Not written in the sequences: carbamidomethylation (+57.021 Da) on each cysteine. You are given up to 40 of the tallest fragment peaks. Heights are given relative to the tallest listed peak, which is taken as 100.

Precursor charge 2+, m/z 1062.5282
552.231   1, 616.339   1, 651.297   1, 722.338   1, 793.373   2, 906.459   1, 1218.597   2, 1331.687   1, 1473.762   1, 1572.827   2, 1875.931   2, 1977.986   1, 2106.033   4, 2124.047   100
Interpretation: FTTSDVAAIETDKEGVQNAK (90%)
Elemental formula: C90H146N24O35 | Bond coverage: 7 of 19 | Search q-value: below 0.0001 | From protein: Hexokinase-1 (Hk1, P17710) | Protein's organism: Mus musculus | Measured neutral mass: 2123.042 Da | Residues whose order the peaks leave open: F1-T2, T3-D5, E10-E14, G15-K20
Marked peaks: y(6) (616.34); y(11) (1218.60); y(12) +I (1331.69); y(14) +AA (1473.76); y(15) +V (1572.83); y(18) +TSD (1875.93); b(5) (552.23); b(6) +V (651.30); b(7) +A (722.34); b(8) +A (793.37); b(9) +I (906.46); precursor (2124.05)

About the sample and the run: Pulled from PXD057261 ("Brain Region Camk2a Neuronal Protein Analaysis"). Sample from Mus musculus. Recorded for this sample: extract: BONCAT-labelled protein enrichment (DBCO beads). Digestion enzyme: trypsin. Recorded on timsTOF Pro.